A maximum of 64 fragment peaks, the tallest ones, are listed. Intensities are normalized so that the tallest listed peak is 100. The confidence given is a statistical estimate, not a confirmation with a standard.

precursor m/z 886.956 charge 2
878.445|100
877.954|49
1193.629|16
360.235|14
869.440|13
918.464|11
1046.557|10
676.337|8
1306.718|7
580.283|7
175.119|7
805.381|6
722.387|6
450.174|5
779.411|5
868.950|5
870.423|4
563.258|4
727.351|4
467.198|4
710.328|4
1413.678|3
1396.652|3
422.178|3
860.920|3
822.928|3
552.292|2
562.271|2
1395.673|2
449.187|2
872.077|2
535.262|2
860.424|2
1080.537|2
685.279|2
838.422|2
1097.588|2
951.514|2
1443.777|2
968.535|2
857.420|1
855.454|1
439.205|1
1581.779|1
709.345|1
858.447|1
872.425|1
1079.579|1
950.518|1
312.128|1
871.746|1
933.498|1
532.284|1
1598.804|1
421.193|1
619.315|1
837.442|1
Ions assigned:
- y_1 +R, 175.12
- y_3 +GK, 360.24
- y_5 +GD, 532.28
- y_6 +S, 619.32
- y_7 +G, 676.34
- y_8 +E, 805.38
- y_9 +L, 918.46
- y_10 +K, 1046.56
- y_11 +F, 1193.63
- y_12 +L, 1306.72
- y_13 +H, 1443.78
- y_13^2+, 722.39
- y_14^2+ +N, 779.41
- y_15^2+ +S, 822.93
- b_4, 467.20
- b_5 +L, 580.28
- b_6 +F, 727.35
- b_7 +K, 855.45
- b_8 +L, 968.54
- b_9 +E, 1097.59
- b_13, 1413.68
- b_15 +GK, 1598.80
- b_3-18, 312.13
- b_4-18, 449.19
- b_4-17, 450.17
- b_5-18, 562.27
- b_5-17, 563.26
- b_6-18, 709.35
- b_6-17, 710.33
- b_7-18, 837.44
- b_7-17, 838.42
- b_8-18, 950.52
- b_8-17, 951.51
- b_9-17, 1080.54
- b_13-18, 1395.67
- b_13-17, 1396.65
- b_15-17, 1581.78
- a_4, 439.21
- a_5, 552.29
- parent-18^2+, 877.95
- parent-17^2+, 878.45
Candidate: QSNHLFKLEGSGDGKR
How sure: 0.99
Other possibilities: n/a
Mods: none | Intensity explained: 88% | Bonds covered: 13 of 15 | Order not shown by the fragments: G12-D13, G14-K15

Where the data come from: The sample was prepared from Akkermansia muciniphila ATCC BAA-835. The sample: strain: MucT (ATCC BAA-835); material: cells; medium: basal medium; treatment: vehicle control; time: 12 h. Digestion: trypsin. Acquisition details: instrument Orbitrap Exploris 480, fragmentation HCD.